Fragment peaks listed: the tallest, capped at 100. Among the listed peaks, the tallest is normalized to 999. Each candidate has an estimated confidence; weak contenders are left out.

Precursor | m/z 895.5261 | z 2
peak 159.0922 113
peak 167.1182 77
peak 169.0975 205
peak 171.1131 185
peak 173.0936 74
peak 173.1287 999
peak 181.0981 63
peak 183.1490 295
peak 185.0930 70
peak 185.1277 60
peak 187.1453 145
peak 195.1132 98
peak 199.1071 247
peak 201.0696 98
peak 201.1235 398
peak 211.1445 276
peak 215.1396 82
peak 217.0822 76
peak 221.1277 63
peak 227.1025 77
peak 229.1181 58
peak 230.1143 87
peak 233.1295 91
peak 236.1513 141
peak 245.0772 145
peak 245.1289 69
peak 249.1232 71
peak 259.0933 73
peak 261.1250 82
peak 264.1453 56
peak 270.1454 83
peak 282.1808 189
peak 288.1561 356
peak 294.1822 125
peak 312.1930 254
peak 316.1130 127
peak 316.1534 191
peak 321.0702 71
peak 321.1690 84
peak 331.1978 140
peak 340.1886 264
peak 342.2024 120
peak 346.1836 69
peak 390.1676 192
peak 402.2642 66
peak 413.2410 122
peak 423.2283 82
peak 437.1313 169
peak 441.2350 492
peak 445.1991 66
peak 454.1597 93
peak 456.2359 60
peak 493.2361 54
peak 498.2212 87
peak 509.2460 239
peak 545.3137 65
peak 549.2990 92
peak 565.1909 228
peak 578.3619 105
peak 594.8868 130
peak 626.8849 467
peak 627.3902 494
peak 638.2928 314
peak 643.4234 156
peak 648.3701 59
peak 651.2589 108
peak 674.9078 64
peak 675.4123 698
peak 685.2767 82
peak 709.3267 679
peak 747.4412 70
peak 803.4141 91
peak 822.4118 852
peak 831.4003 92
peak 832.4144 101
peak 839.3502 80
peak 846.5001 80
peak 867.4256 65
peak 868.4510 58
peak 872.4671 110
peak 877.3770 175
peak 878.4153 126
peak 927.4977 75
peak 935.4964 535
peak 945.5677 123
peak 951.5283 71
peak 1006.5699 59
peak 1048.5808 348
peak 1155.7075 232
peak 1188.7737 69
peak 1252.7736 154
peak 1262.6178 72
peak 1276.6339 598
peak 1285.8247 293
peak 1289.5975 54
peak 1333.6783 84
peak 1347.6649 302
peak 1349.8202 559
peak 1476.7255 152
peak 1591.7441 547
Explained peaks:
402.2642 y4
549.2990 y5
648.3701 y6
747.4412 y7
846.5001 y8
945.5677 y9
1155.7075 y11
578.3619 y11²⁺
1252.7736 y12
626.8849 y12²⁺
1349.8202 y13
675.4123 y13²⁺
199.1071 b2
312.1930 b3
441.2350 b4
1188.7737 y12-CH4SO
594.8868 y12-CH4SO²⁺
1285.8247 y13-CH4SO
181.0981 b2-H2O
294.1822 b3-H2O
423.2283 b4-H2O
171.1131 a2
413.2410 a4
340.1886 int. PLE
627.3902 y12²⁺ 13C
Peptide candidates: {"TPLEPPPIVVVVM(ox)GPPK(+4)": "confident"}
PTMs: oxidation on M13 and a SILAC label on K17 | Formula: C84H136[2H]4N18O22S | Precursor error: +0.8 ppm | Intensity explained: 30% | Species: Homo sapiens | Neutral mass: 1789.038 Da | Stretches of unproven order: T1-P2, P7-I8, G14-K17

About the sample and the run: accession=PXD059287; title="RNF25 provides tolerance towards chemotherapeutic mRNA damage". The sample originates from Homo sapiens. SILAC HAP1 lysates (RIPA, 500 mM NaCl, sonication) pooled 1:1:1, acetone precipitated, trypsin digested; diGly antibody or TiO2 enrichment, SCX fractionation, StageTips; nanoLC C18 55 cm, DDA top15 HCD on Orbitrap. Sample details: strain: HAP1; material: cells; dose: 5 µM; time: 4 hours; extract: diGly (ubiquitin remnant) peptide enrichment. The protease here was trypsin. Spectra were recorded on Q Exactive Plus using HCD fragmentation.